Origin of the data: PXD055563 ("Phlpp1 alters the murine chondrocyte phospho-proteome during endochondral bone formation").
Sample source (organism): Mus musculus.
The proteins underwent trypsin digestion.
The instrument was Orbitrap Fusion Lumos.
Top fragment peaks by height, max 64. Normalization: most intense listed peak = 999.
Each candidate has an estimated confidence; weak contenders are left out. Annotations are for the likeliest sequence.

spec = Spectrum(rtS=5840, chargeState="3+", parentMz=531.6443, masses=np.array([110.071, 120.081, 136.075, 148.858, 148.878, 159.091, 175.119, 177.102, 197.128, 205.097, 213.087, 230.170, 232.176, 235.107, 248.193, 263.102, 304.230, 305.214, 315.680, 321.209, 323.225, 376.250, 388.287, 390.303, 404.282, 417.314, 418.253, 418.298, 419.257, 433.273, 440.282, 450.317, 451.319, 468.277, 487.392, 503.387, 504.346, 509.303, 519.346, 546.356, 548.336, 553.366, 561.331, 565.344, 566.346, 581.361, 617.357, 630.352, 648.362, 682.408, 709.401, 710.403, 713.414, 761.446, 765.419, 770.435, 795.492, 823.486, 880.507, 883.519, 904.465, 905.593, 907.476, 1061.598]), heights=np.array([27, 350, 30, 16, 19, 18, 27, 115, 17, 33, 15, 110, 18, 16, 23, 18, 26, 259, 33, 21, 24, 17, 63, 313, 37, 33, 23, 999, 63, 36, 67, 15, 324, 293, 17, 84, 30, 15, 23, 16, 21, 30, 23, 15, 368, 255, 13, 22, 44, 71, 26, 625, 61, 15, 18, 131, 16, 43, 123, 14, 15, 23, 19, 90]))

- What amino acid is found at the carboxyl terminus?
  Lysine (K).

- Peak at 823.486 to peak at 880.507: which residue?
  The residue matching the gap of 57.021 is glycine (G), residue mass 57.021.

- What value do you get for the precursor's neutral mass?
  M = (m/z − 1.00728) × 3 = 1591.911 Da.

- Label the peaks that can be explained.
  120.081: imm. F | 136.075: imm. Y | 177.102: int GF-CO | 205.097: int GF | 235.107: int FD-CO | 263.102: int FD | 305.214: tag ion | 440.282: a1 | 451.319: y1 | 468.277: b1 | 548.336: y2-H2O | 553.366: a2 | 566.346: y2 | 581.361: b2 | 682.408: a3 | 710.403: b3 | 713.414: y3 | 770.435: y4 | 795.492: a4 | 823.486: b4 | 880.507: b5 | 883.519: y5

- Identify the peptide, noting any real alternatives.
  [+304.2071]-YIEIGFDK[+304.2071] (confident)

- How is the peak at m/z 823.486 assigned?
  Ion b4 is the peak at m/z 823.486: the first 4 residues (YIEI), charge 1+.

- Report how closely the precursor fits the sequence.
  Against the calculated m/z of 531.6442, the error is +0.2 ppm.

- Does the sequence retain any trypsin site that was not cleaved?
  There are none.

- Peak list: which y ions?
  y1, y2, y3, y4 and y5.